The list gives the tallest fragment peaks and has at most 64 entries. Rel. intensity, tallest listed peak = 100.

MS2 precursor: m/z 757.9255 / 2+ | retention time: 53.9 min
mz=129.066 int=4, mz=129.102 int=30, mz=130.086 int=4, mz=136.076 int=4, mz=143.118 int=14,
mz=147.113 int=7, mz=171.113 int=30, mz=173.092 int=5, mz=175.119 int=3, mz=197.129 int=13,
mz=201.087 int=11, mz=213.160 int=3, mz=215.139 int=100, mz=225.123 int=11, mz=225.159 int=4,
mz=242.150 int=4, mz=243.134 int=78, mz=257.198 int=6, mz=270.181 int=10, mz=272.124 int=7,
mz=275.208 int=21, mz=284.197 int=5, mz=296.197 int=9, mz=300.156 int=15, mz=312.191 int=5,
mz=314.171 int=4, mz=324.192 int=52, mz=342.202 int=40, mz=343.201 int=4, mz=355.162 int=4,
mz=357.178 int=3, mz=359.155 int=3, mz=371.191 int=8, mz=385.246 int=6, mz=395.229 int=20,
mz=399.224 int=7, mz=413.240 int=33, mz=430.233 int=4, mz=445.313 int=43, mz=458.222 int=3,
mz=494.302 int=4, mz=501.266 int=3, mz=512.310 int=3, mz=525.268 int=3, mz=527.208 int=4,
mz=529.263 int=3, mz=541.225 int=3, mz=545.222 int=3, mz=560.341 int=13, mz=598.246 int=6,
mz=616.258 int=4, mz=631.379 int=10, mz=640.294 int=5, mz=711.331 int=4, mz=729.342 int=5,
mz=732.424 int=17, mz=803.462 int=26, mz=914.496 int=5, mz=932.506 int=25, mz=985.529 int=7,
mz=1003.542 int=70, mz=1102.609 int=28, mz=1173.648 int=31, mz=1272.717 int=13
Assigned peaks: 147.113 is y1 +K | 275.208 is y2 +K | 445.313 is y4 +GI | 560.341 is y5 +D | 631.379 is y6 +A | 732.424 is y7 +T | 803.462 is y8 +A | 932.506 is y9 +E | 1003.542 is y10 +A | 1102.609 is y11 +V | 1173.648 is y12 +A | 1272.717 is y13 +V | 243.134 is b2 +EI | 342.202 is b3 +V | 413.240 is b4 +A | 512.310 is b5 +V | 129.102 is y1-H2O | 130.086 is y1-NH3 | 257.198 is y2-H2O | 914.496 is y9-H2O | 985.529 is y10-H2O | 225.123 is b2-H2O | 324.192 is b3-H2O | 395.229 is b4-H2O | 494.302 is b5-H2O | 215.139 is a2 | 385.246 is a4 | 143.118 is int(VA-CO) | 171.113 is int(VA) | 173.092 is int(AT) | 201.087 is int(AE) | 213.160 is int(IV) | 242.150 is int(AVA) | 270.181 is int(VAV) | 272.124 is int(AEA) | 284.197 is int(IVA) | 300.156 is int(VAE) | 357.178 is int(ADGI) | 359.155 is int(ATAD) | 371.191 is int(AVAE)
Proposed peptide: EIVAVAEATADGIKK 99%
Modified residues: none
Elemental formula: C66H115N17O23
Calculated mass: 1513.8352 Da
Explained intensity: 88%
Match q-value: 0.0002

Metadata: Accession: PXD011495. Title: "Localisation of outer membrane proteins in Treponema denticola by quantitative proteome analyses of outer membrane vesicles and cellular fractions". Species sampled: Treponema denticola ATCC 35405. Sample details: strain: ATCC 35405. Cleavage enzyme: trypsin. Spectra were acquired on Q Exactive.